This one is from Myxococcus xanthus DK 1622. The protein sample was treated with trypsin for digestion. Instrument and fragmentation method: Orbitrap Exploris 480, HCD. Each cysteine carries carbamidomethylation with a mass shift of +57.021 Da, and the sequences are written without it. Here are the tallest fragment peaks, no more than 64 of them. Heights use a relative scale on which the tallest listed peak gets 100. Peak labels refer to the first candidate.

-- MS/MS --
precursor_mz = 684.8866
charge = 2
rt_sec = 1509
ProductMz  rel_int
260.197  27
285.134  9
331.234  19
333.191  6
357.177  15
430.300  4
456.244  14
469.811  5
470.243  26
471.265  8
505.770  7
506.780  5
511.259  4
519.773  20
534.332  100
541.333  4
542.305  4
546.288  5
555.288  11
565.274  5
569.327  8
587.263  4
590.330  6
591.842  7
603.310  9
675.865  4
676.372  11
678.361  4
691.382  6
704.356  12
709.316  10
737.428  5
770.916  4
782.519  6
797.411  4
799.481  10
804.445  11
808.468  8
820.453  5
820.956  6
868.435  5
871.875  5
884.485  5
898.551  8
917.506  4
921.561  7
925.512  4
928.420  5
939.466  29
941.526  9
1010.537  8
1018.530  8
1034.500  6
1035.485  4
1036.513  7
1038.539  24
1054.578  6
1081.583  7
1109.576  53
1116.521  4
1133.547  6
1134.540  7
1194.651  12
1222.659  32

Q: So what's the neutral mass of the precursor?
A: 1367.759 Da, i.e. (m/z − 1.00728) × 2.

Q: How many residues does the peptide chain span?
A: Residues: 12.

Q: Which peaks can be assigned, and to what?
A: 260.197 (y2 +LK) | 331.234 (y3 +A) | 430.300 (y4 +V) | 782.519 (y8) | 469.811 (y9^2 +R) | 534.332 (y10^2 +E) | 591.842 (y11^2 +D) | 587.263 (b4) | 868.435 (b7 +PLA) | 939.466 (b8 +A) | 470.243 (b8^2) | 1038.539 (b9 +V) | 519.773 (b9^2) | 1109.576 (b10 +A) | 555.288 (b10^2) | 1222.659 (b11 +L) | 511.259 (b9-NH3^2) | 546.288 (b10-H2O^2) | 1010.537 (a9) | 1081.583 (a10) | 676.372 (prec-NH3^2)

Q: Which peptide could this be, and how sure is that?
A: WDERPLAAVALK
Assignment confidence: very high, 99%

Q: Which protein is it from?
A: Medium-chain fatty acid--CoA ligase (alkK, Q1CYM5), residues 472 to 483.

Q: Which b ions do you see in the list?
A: b4, b7, b8, b9, b10 and b11.

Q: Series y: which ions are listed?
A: y2, y3, y4, y8, y9, y10 and y11.

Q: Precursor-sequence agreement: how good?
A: The computed m/z is 684.8853; the error is therefore +1.8 ppm.